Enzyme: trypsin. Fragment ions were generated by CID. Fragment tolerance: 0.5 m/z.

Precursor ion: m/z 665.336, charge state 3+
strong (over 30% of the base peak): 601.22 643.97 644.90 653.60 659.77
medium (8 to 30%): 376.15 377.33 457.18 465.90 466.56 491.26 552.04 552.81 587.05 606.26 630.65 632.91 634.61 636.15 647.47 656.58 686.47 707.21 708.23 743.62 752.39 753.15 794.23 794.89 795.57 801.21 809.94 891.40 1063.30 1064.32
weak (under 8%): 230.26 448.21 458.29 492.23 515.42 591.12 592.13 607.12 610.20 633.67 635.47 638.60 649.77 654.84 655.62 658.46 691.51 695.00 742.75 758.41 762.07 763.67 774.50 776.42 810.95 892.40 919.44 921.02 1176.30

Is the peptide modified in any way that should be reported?
Yes. To be listed: a TMT 6/10/11-plex tag on the N-terminus and a TMT 6/10/11-plex tag on K14.

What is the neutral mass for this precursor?
Computed: 1992.986 Da. Method: (m/z − 1.00728) × 3.

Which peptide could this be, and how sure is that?
[+229.1629]-FNVTAEGDHSTDDK[+229.1629]
How sure: firm

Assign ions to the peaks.
376.15 [y1], 465.90 [b7-H2O 2+], 491.26 [y2 or b2], 552.04 [y8 2+], 601.22 [b9 2+], 606.26 [y3], 607.12 [y3 13C], 643.97 [b10 2+], 691.51 [b4], 695.00 [b11 2+], 707.21 [y4], 708.23 [y4 13C], 752.39 [y12 2+ or b12 2+], 776.42 [y5-H2O], 794.23 [y5], 891.40 [b6], 892.40 [b6 13C], 1063.30 [b8]

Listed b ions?
b4, b6, b8, b9, b10 and b11.

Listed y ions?
y1, y3, y4, y5 and y8.

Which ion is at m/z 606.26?
The peak at m/z 606.26 is y3: the last 3 residues (DDK), charge 1+.